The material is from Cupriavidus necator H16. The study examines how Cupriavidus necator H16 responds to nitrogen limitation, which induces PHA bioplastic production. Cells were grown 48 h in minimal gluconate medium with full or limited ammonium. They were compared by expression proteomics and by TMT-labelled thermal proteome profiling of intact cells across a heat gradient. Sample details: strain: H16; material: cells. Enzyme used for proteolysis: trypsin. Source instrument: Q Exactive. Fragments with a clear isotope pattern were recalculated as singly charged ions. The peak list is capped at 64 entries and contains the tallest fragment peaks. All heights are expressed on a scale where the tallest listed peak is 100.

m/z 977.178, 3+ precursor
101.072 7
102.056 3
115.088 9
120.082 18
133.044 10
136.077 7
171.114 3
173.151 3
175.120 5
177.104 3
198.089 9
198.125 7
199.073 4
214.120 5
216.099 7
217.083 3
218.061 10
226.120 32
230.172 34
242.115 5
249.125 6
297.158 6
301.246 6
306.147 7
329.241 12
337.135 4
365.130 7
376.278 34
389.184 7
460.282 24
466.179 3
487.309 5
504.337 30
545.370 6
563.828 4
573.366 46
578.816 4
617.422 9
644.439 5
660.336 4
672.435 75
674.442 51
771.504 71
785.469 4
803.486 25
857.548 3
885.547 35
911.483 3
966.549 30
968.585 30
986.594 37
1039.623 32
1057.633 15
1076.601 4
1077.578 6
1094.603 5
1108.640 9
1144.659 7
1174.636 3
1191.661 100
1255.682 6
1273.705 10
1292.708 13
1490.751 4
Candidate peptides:
* (tmt)-VMLVVNTASEC(cam)GFTPQYEGLQK(tmt), probability 0.99
Modifications: a TMT 6/10/11-plex tag on the N-terminus, carbamidomethylation on C11 and a TMT 6/10/11-plex tag on K22
Monoisotopic mass: 2928.5131 Da
Cleavages seen: 20 of 21
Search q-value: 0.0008
Protein: Glutathione peroxidase (H16_A3102, Q0K744)
Residues: 26-47
Organism: Cupriavidus necator
Stretches of unproven order: C11-G12
Matched peaks: 376.278 -> y1, 504.337 -> y2, 617.422 -> y3, 674.442 -> y4, 803.486 -> y5, 966.549 -> y6, 1094.603 -> y7, 1191.661 -> y8, 1292.708 -> y9, 329.241 -> b1, 460.282 -> b2, 573.366 -> b3, 672.435 -> b4, 771.504 -> b5, 885.547 -> b6, 986.594 -> b7, 1057.633 -> b8, 1144.659 -> b9, 1273.705 -> b10, 1490.751 -> b12, 487.309 -> y2-NH3, 785.469 -> y5-H2O, 1076.601 -> y7-H2O, 1077.578 -> y7-NH3, 1174.636 -> y8-NH3, 968.585 -> b7-H2O, 1039.623 -> b8-H2O, 301.246 -> a1, 545.370 -> a3, 644.439 -> a4, 857.548 -> a6, 171.114 -> internal GL, 198.089 -> internal NT-H2O, 198.125 -> internal PQ-CO, 199.073 -> internal SE-H2O, 214.120 -> internal VN, 216.099 -> internal NT, 217.083 -> internal SE, 218.061 -> internal C(cam)G, 226.120 -> internal PQ, 249.125 -> internal FT, 306.147 -> internal GFT, 365.130 -> internal C(cam)GF, 389.184 -> internal PQY, 466.179 -> internal C(cam)GFT, 101.072 -> immonium Q, 102.056 -> immonium E, 120.082 -> immonium F, 133.044 -> immonium C(cam), 136.077 -> immonium Y, 230.172 -> whole tag